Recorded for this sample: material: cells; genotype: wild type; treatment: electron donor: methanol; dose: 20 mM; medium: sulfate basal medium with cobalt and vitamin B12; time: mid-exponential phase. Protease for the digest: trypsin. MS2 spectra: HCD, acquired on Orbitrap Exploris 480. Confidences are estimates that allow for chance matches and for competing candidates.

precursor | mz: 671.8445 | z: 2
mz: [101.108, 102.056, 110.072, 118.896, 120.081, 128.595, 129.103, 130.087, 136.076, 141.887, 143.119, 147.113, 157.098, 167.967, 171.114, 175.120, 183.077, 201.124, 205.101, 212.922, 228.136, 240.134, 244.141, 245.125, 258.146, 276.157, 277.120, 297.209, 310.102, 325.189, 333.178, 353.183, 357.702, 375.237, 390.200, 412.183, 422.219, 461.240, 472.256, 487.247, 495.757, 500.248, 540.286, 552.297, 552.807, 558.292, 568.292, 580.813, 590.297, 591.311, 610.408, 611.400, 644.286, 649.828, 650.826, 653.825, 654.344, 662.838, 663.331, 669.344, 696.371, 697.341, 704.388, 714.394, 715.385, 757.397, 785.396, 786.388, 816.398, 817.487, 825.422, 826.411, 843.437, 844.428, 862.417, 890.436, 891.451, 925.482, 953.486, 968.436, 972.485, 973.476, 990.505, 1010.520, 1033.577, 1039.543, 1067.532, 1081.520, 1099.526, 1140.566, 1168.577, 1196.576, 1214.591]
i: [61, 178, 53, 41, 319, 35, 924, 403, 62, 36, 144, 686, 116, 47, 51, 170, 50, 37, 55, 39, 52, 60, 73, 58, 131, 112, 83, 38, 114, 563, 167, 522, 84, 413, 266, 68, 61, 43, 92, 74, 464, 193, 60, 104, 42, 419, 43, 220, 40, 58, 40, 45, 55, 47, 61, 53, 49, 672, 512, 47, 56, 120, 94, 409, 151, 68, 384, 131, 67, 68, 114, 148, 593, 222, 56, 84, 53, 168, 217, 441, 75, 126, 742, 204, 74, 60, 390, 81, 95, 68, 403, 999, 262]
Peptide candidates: {"(-17.03)-QAGLFERPAGGEK": 0.99}
Formula: C59H91N17O19 | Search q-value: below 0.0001 | Neutral mass: 1341.674 Da | Residues the ladder does not order: Q1-A2
Ions assigned:
m/z 101.108: Imm-K
m/z 102.056: Imm-E
m/z 120.081: Imm-F
m/z 129.103: y1-18
m/z 130.087: y1-17
m/z 143.119: internal-GL-28
m/z 147.113: y1
m/z 171.114: internal-GL
m/z 183.077: b2
m/z 258.146: y2-18
m/z 276.157: y2
m/z 277.120: internal-FE
m/z 325.189: a4
m/z 333.178: y3
m/z 353.183: b4
m/z 357.702: y7^2+
m/z 390.200: y4
m/z 412.183: internal-PAGGE
m/z 422.219: y8^2+
m/z 461.240: y5
m/z 472.256: a5
m/z 487.247: y9-17^2+
m/z 495.757: y9^2+
m/z 500.248: b5
m/z 540.286: y6-18
m/z 552.297: y10^2+
m/z 558.292: y6
m/z 580.813: y11^2+
m/z 662.838: precursor-18^2+
m/z 663.331: precursor-17^2+
m/z 714.394: y7
m/z 757.397: a7
m/z 785.396: b7
m/z 825.422: y8-18
m/z 826.411: y8-17
m/z 843.437: y8
m/z 953.486: b9
m/z 972.485: y9-18
m/z 973.476: y9-17
m/z 990.505: y9
m/z 1010.520: b10
m/z 1039.543: a11
m/z 1067.532: b11
m/z 1168.577: a12
m/z 1196.576: b12